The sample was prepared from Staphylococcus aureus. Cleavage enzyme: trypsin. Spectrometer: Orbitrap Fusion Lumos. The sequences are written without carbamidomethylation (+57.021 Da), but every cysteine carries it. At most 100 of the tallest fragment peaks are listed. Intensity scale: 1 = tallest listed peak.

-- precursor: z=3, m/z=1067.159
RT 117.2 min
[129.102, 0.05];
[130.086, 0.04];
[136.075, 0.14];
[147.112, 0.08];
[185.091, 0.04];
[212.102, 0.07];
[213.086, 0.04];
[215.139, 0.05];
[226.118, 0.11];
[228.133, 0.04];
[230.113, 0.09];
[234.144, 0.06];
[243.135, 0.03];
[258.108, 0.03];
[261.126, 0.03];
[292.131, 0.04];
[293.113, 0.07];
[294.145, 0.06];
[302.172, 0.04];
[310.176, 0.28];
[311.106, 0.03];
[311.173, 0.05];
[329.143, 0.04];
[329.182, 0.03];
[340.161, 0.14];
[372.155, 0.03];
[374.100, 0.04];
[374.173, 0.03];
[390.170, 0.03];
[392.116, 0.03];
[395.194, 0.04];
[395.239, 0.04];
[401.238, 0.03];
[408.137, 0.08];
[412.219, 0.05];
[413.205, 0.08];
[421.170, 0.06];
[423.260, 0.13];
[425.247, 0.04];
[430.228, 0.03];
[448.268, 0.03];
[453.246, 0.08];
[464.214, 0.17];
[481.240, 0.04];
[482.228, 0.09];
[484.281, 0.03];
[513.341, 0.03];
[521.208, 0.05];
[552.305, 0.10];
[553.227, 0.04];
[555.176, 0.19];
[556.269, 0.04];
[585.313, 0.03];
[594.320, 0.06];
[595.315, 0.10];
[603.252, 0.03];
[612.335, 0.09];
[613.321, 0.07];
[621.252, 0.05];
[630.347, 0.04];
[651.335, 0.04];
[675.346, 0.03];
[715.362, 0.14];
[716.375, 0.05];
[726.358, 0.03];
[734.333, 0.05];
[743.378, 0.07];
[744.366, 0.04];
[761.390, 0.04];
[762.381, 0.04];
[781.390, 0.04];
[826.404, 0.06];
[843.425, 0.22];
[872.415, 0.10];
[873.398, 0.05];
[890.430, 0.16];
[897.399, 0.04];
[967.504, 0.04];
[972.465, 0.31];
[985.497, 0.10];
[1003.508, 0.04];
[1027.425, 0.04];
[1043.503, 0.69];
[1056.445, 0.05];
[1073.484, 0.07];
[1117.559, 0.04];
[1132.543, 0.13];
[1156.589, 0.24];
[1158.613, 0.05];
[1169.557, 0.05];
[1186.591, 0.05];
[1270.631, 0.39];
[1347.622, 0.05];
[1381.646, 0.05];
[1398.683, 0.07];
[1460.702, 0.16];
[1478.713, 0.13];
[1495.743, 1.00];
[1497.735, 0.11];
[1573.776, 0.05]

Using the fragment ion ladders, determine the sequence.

The precursor ion (m/z 1067.159, charge 3+) has a neutral mass of 3198.455 Da.

We read the y series from the C-terminus, starting from water plus a proton (19.018):
y1 147.112: +128.094 = K
y2 310.176: +163.064 = Y
y3 423.260: +113.084 = L/I
y4 552.305: +129.045 = E
y5 715.362: +163.057 = Y
y6 843.425: +128.063 = Q
y7 972.465: +129.040 = E
y8 1043.503: +71.038 = A
y9 1156.589: +113.086 = L/I
y10 1270.631: +114.042 = N
y11 1398.683: +128.052 = Q
y12 1495.743: +97.060 = P
From the last y ion to the intact peptide (MH+): 1703.72 = unidentified residues

Reading from the N-terminal end, the b series starts at a proton (1.007):
b2 230.113: +229.106 = possibly Q + T (order not shown)
b3 329.182: +99.069 = V
b4 430.228: +101.046 = T
b6 630.347: +200.119 = possibly L/I + S, or T + V (order not shown)
b7 761.390: +131.043 = M
b8 890.430: +129.040 = E
b9 1003.508: +113.078 = L/I

Across the two ladders, b 1003.508 to the complement of y 1495.743: 701.22 = unidentified residues

Partial sequence: <gap 229.106>VT<gap 200.119>MEL<gap 701.22>PQNLAEQYELYK. Read L as L or I.

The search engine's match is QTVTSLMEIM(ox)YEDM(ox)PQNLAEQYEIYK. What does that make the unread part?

- QT: calculated 229.106, observed 229.106
- SL: calculated 200.116, observed 200.119
- M(ox)YEDM(ox): calculated 701.204, observed 701.22
Whole peptide: calculated 3198.445 Da, measured 3198.455.

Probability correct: 0.99
Peak assignments: y12 = 1495.743, y8 = 1043.503, y10 = 1270.631, y7 = 972.465, y2 = 310.176, y9 = 1156.589, y6 = 843.425, internal-M(ox)YED = 555.176, b8 = 890.430, y5 = 715.362, imm Y = 136.075, internal-PQN = 340.161, y3 = 423.260, y12-NH3 = 1478.713, b10-H2O = 1132.543, internal-PQ = 226.118, b8-H2O = 872.415, y4 = 552.305, b9-H2O = 985.497, b2 = 230.113, b6-H2O = 612.335, internal-YED = 408.137, y1 = 147.112, internal-PQNL = 453.246, b4-NH3 = 413.205, b2-H2O = 212.102, b6-NH3 = 613.321, internal-YE = 293.113, b7-H2O = 743.378, y11 = 1398.683, y6-NH3 = 826.404, internal-EQY = 421.170, b3-H2O = 311.173, b4-H2O = 412.219, y1-H2O = 129.102, internal-MEIM(ox) = 521.208, internal-EI-CO = 215.139, b8-NH3 = 873.398, y1-NH3 = 130.086, b7 = 761.390, b9 = 1003.508, b6 = 630.347, internal-NL = 228.133, b7-NH3 = 744.366, internal-TVT = 302.172, b2-NH3 = 213.086, internal-QY = 292.131, internal-AEQ = 329.143, internal-EIM(ox) = 390.170, internal-EI = 243.135, internal-M(ox)Y = 311.106, internal-EIM(ox)-H2O = 372.155, internal-IM(ox) = 261.126, internal-VTSL = 401.238, b4 = 430.228, internal-LME = 374.173, internal-EQ = 258.108, b3 = 329.182